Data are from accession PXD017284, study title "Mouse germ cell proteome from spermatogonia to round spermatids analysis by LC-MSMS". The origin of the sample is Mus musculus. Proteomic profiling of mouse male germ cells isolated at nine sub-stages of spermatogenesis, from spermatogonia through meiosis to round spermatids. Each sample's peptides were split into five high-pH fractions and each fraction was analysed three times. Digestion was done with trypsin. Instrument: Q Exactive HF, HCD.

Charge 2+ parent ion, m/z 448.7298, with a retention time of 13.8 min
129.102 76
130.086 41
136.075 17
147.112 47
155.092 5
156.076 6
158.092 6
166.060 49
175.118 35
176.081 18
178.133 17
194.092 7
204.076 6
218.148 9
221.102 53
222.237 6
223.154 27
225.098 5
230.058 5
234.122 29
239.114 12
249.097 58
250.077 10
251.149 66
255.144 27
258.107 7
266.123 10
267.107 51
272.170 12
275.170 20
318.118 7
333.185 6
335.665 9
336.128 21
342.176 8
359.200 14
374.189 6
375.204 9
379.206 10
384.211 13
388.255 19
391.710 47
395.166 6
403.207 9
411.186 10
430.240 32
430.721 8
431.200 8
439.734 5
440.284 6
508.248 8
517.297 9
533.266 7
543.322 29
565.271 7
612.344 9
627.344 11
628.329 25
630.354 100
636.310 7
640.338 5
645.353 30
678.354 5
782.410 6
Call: EHSLASPR, 99%
Modifications: none
Precursor mass error: -6.8 ppm
Backbone bonds with an ion: 7 of 7
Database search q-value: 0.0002
Observed mass: 895.445 Da
Fragment ions:
- y1-NH3, 158.092
- y1, 175.118
- a2, 239.114
- b2-H2O, 249.097
- y2-NH3, 255.144
- b2, 267.107
- y2, 272.170
- b3-H2O, 336.128
- y3-NH3, 342.176
- y3, 359.200
- y7-H2O++, 375.204
- y7++, 384.211
- y4, 430.240
- y5, 543.322
- y6-H2O, 612.344
- y6, 630.354
Another precursor seems to contribute: LHQELGAK/2 at m/z 448.25, with y1 147.112, y2 218.148, b2 251.149, y3 275.170, b3 379.206, y4 388.255, b4 508.248, y5 517.297, y6 645.353, b6 678.354, y7 782.410